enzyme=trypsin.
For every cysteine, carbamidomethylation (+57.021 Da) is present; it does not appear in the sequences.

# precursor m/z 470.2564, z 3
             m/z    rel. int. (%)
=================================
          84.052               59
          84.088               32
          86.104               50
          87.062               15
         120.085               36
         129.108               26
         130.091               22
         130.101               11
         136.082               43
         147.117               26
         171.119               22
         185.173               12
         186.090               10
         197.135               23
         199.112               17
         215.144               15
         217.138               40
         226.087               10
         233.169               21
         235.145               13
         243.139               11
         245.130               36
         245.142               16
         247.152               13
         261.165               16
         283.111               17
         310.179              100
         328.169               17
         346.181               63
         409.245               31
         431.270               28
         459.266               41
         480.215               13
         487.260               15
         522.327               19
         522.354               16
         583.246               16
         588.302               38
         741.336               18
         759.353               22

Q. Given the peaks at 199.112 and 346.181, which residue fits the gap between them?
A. Here the gap is 147.069, a match for phenylalanine (F) with its residue mass of 147.068.

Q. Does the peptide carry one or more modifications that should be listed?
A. Modifications to report: none.

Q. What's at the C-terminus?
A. Lysine (K)

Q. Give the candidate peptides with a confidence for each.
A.
- TPFLENGQLVYK 99%

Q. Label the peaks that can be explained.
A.
* 147.117 = y1
* 310.179 = y2
* 409.245 = y3
* 522.327 = y4
* 199.112 = b2
* 346.181 = b3
* 459.266 = b4
* 588.302 = b5
* 759.353 = b7
* 130.091 = y1-NH3
* 328.169 = b3-H2O
* 741.336 = b7-H2O
* 171.119 = a2
* 431.270 = a4
* 186.090 = internal GQ
* 215.144 = internal LE-CO
* 217.138 = internal PF-CO
* 233.169 = internal FL-CO
* 243.139 = internal LE
* 245.130 = internal PF
* 261.165 = internal FL
* 487.260 = internal PFLE